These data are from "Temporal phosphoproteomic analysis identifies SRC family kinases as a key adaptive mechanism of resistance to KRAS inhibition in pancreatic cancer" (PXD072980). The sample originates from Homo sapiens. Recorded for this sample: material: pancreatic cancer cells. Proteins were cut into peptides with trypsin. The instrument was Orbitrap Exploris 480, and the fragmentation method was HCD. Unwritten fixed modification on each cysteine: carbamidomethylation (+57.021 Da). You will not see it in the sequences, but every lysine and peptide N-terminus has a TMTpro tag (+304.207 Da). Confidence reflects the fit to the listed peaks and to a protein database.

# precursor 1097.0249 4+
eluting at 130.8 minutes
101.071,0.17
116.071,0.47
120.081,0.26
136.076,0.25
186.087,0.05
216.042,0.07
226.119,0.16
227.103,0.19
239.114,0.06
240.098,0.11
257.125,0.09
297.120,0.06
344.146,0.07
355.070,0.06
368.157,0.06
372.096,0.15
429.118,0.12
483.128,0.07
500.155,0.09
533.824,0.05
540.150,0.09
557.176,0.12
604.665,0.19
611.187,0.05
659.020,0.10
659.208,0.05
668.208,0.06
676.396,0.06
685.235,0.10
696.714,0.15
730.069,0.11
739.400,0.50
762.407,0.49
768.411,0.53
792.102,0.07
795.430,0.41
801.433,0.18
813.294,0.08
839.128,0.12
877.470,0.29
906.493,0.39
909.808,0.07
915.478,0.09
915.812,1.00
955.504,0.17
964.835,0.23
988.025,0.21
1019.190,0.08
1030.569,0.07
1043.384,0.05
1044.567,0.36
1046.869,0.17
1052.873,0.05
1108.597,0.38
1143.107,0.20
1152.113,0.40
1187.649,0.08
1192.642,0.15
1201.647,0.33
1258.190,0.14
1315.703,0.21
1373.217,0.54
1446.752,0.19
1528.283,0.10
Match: EKAEERPTFDYLQSVLDDFYTATEGQY[+79.9663]QQQP (80%) or EKAEERPTFDYLQSVLDDFY[+79.9663]TATEGQYQQQP (15%)
Too few site-determining ions to place the modification firmly.
From protein: Tyrosine-protein kinase Lyn (LYN, P07948) | Taxon: Homo sapiens
Peaks accounted for, assuming the first:
Q immonium	101.071
y1	116.071
F immonium	120.081
Y immonium	136.076
int. GQ	186.087
Y(ph) immonium	216.042
y2-H2O	226.119
y2-NH3	227.103
int. QQ	257.125
int. LDD	344.146
int. QY[+79.9663]	372.096
int. GQY[+79.9663]	429.118
int. QY[+79.9663]Q	500.155
b4^2+	533.824
int. GQY[+79.9663]Q	557.176
b10^3+	604.665
b11^3+	659.020
b6^2+	676.396
b12^3+	696.714
b13^3+	739.400
b14^3+	768.411
b15^3+	801.433
b16^3+	839.128
b17^3+	877.470
b10^2+	906.493
b18^3+	915.812
b19^3+	964.835
b11^2+	988.025
b20^3+	1019.190
b12^2+	1044.567
b21^3+	1052.873
b13^2+	1108.597
b14-H2O^2+	1143.107
b14^2+	1152.113
b15-H2O^2+	1192.642
b15^2+	1201.647
b16^2+	1258.190
b17^2+	1315.703
b18^2+	1373.217
b19^2+	1446.752
b20^2+	1528.283